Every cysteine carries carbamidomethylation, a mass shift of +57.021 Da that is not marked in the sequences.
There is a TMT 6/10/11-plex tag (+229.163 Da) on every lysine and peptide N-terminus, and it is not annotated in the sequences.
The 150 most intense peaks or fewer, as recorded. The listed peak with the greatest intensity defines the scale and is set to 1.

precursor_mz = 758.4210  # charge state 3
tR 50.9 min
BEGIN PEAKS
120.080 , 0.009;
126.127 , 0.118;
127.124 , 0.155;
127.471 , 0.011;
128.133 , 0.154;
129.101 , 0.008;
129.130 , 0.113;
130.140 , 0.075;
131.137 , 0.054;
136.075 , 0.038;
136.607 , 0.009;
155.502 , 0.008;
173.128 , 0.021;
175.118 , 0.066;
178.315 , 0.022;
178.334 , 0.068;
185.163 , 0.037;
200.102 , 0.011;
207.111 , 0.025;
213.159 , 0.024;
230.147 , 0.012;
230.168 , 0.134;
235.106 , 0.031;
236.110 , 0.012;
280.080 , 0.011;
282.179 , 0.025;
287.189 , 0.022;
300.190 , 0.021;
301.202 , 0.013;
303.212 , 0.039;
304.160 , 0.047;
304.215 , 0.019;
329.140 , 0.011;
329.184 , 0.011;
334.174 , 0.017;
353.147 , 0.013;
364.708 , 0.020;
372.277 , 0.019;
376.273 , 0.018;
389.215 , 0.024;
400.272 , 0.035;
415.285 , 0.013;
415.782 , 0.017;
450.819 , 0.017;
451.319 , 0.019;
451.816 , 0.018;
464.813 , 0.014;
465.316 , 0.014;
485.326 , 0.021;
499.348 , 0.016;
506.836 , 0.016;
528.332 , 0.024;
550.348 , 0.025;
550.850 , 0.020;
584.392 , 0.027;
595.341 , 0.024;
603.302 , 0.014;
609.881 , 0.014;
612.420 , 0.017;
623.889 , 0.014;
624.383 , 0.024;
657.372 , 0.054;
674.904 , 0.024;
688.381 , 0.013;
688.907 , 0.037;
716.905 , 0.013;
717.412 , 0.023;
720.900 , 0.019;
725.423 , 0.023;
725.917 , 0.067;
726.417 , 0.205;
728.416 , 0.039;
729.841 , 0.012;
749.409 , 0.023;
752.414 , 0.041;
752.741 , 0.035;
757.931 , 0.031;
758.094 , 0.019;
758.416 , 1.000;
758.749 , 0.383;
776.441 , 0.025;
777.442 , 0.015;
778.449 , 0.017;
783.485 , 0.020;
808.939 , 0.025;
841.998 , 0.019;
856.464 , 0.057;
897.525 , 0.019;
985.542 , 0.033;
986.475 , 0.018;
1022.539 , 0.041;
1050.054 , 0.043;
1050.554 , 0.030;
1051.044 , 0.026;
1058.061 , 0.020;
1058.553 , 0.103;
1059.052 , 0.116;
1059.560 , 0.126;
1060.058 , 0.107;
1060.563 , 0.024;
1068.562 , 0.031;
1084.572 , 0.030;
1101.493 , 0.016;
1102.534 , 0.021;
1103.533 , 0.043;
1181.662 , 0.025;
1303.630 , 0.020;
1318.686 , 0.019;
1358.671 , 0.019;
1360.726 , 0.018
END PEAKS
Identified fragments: y1 +R at 175.118 | y2 +E at 304.160 | y8^2 at 595.341 | y9 +E at 1318.686 | y12^2 +AQV at 808.939 | b1 +G at 287.189 | b2 +I at 400.272 | b3 +Q at 528.332 | b4 +E at 657.372 | b5 +A at 728.416 | b6 +Q at 856.464 | b8 +VE at 1084.572 | b11^2 +LQK at 841.998 | b14^2 +ASE at 985.542 | b15^2 +E at 1050.054 | y7-H2O at 1058.553 | a2 at 372.277 | precursor-H2O^3 at 752.414 | precursor^3 at 758.416 | internal QEA at 329.140 | intact tag at 230.168 | tag reporter at 126.127 | tag reporter at 127.124 | tag reporter at 128.133 | tag reporter at 129.130 | tag reporter at 130.140 | tag reporter at 131.137 | precursor^3 M+1 at 758.749 | b15^2 M+1 at 1050.554 | y7-H2O M+1 at 1059.560 | y7-H2O M+2 at 1060.563
Best hit: GIQEAQVELQKASEER [99%]
Monoisotopic mass: 2272.2429 Da
Matched intensity: 60%
Bonds covered: 11 of 15
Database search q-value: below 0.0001
Organism: Homo sapiens
Stretches of unproven order: L9-K11, A12-E14

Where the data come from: Sample organism: Homo sapiens. Recorded for this sample: material: cultured cells. The digestion used trypsin. How were the spectra acquired? On Orbitrap Fusion Lumos, using HCD.